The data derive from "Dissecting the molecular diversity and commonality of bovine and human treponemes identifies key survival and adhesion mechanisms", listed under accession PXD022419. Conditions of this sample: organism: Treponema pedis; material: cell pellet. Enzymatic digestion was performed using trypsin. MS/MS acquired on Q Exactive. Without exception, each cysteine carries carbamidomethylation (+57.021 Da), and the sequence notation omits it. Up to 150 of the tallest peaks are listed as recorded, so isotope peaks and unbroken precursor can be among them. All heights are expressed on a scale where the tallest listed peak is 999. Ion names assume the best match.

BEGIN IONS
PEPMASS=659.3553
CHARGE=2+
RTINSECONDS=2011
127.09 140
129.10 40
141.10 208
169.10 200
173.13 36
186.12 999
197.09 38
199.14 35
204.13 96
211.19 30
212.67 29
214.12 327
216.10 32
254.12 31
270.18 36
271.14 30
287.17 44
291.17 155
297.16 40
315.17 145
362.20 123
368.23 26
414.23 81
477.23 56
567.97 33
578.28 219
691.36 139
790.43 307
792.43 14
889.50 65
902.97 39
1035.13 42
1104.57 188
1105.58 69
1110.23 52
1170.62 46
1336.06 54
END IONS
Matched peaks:
204.13,y2
291.17,y3
362.20,y4
477.23,y5
578.28,y6
691.36,y7
790.43,y8
889.50,y9
214.12,b2
271.14,b3
129.10,y1-H2O
197.09,b2-NH3
254.12,b3-NH3
186.12,a2
199.14,internal VV
216.10,internal GSA
270.18,internal AVV
315.17,internal VGSA
What it could be:
- NVGSAVVITDASGK: 0.99
Modifications: none; Precursor mass error: +1.9 ppm; Bonds covered: 10 of 13; From protein: Soluble ligand binding domain-containingprotein (TPE_1069, S5ZTV9); Neutral mass: 1316.696 Da